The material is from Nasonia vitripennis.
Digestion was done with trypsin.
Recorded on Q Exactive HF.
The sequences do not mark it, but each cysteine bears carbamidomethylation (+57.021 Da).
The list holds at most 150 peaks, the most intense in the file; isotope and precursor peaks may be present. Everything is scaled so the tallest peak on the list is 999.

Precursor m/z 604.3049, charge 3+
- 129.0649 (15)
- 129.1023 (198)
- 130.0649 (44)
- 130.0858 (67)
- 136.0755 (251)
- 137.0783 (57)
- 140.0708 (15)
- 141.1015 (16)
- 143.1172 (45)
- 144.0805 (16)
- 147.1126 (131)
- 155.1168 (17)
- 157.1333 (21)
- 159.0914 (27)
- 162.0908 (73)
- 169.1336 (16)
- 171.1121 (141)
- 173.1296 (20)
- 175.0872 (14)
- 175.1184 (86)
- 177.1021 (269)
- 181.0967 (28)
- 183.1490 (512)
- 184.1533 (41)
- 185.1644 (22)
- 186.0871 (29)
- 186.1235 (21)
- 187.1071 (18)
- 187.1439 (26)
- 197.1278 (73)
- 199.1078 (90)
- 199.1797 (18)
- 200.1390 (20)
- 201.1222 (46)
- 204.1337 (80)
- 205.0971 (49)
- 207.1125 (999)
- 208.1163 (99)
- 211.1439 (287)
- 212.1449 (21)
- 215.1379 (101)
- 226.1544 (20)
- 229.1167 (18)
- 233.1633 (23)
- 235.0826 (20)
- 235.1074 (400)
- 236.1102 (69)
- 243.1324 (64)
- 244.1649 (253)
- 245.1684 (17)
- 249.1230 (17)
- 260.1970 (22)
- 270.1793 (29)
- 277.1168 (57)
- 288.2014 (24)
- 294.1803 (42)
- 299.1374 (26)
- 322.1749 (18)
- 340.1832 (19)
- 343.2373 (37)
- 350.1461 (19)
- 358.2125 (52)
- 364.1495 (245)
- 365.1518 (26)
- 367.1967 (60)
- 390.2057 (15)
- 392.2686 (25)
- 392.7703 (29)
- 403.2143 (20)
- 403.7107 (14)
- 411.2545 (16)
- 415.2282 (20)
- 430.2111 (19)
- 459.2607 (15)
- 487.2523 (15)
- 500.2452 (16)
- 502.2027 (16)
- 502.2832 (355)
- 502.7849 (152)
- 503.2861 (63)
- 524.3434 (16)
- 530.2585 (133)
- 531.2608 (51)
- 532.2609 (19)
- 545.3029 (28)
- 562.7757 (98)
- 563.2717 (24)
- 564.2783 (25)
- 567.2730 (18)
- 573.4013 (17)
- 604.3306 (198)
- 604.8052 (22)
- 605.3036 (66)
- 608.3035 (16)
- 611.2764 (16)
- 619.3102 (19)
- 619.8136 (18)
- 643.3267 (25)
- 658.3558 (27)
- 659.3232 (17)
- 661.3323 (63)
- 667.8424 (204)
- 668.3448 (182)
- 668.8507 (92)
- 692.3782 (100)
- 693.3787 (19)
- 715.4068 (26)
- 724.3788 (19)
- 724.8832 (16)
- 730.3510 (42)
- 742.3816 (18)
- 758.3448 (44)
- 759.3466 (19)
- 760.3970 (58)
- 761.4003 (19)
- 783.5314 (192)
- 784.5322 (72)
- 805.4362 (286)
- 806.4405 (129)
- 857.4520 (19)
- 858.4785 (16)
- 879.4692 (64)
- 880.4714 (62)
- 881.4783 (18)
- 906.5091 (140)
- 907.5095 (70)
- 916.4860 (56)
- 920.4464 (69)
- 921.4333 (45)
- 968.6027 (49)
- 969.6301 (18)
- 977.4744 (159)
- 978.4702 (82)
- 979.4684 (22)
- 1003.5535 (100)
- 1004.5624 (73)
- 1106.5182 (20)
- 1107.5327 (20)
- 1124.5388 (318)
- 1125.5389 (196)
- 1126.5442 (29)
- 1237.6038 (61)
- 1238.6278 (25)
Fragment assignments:
* 147.11 = y1 +K
* 204.13 = y2 +G
* 367.20 = y3 +Y
* 530.26 = y4 +Y
* 658.36 = y5 +K
* 403.21 = y6 2+ +F
* 920.45 = y7 +N(deam)
* 977.47 = y8 +G
* 1124.54 = y9 +F
* 562.78 = y9 2+
* 619.31 = y10 2+ +I
* 667.84 = y11 2+ +P
* 724.38 = y12 2+ +L
* 235.11 = b2 +SF
* 364.15 = b3 +E
* 129.10 = y1-H2O
* 130.09 = y1-NH3
* 186.12 = y2-H2O
* 187.11 = y2-NH3
* 659.32 = y11-NH3 2+
* 207.11 = a2
* 177.10 = internal-FG-CO
* 183.15 = internal-LP-CO
* 205.10 = internal-FG
* 211.14 = internal-LP
* 215.14 = internal-EL-CO
* 243.13 = internal-EL
* 249.12 = internal-FE-CO
* 277.12 = internal-FE
* 322.17 = internal-ELP-H2O
* 340.18 = internal-ELP
* 358.21 = internal-PIF
* 487.25 = internal-FELP
* 136.08 = imm. Y
* 137.08 = imm. Y M+1
* 184.15 = internal-LP-CO M+1
* 208.12 = a2 M+1
* 212.14 = internal-LP M+1
* 236.11 = b2 M+1
* 365.15 = b3 M+1
* 531.26 = y4 M+1
* 532.26 = y4 M+2
* 619.81 = y10 2+ M+1
* 668.34 = y11 2+ M+1
* 668.85 = y11 2+ M+2
* 724.88 = y12 2+ M+1
* 978.47 = y8 M+1
* 979.47 = y8 M+2
* 1125.54 = y9 M+1
* 1126.54 = y9 M+2
Likeliest peptide: SFELPIFGN(deam)FKYYGK [99%]
Calculated monoisotopic mass: 1809.8978 Da
Bond coverage: 13 of 14
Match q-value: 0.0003